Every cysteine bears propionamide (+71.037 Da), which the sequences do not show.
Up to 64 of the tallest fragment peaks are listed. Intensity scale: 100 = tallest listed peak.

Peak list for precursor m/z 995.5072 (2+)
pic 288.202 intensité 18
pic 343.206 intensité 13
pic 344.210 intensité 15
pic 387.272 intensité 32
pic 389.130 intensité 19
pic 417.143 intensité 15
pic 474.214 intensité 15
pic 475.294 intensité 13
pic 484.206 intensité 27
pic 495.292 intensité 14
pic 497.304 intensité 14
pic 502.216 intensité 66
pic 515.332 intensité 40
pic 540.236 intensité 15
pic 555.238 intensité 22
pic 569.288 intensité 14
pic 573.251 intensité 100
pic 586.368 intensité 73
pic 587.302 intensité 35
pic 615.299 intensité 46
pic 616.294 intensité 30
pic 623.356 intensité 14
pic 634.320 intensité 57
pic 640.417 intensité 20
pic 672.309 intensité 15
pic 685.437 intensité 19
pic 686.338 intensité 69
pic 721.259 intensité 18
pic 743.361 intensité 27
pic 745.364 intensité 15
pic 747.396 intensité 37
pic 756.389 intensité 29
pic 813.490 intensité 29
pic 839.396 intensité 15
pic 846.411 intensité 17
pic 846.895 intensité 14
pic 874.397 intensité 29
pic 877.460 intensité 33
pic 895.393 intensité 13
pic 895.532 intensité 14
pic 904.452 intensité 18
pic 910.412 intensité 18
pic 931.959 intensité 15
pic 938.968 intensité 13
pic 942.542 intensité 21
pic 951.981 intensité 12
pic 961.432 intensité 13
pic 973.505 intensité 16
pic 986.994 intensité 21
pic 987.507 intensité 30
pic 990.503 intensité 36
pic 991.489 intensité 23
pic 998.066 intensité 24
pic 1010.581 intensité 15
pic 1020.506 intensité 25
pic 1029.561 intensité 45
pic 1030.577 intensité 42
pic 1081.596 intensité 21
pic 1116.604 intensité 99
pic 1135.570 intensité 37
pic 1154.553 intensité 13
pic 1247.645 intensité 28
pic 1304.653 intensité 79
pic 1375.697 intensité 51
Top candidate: IGDTDLAGMSSEQVAQVLR (99%)
Bonds covered: 14 of 18; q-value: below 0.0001; Species: Homo sapiens
Assignments: 1116.60 (y10), 1304.65 (y12), 586.37 (y5), 686.34 (b7), 502.22 (b5), 1375.70 (y13), 615.30 (b6), 1029.56 (y9), 515.33 (y4), 587.30 (a6), 387.27 (y3), 813.49 (y7), 874.40 (b9), 1247.65 (y11), 743.36 (b8), 484.21 (b5-H2O), 986.99 (p-NH3++), 942.54 (y8), 389.13 (int GDTD), 685.44 (y6), 288.20 (y2), 938.97 (y18++), 961.43 (b10)

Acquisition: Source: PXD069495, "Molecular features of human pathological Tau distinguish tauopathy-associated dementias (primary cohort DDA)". Sample from Homo sapiens. Recorded for this sample: material: cerebral cortex; clinical group: Alzheimer disease; extract: sarkosyl-insoluble fraction. The protein sample was treated with trypsin for digestion. Data acquired on timsTOF Pro.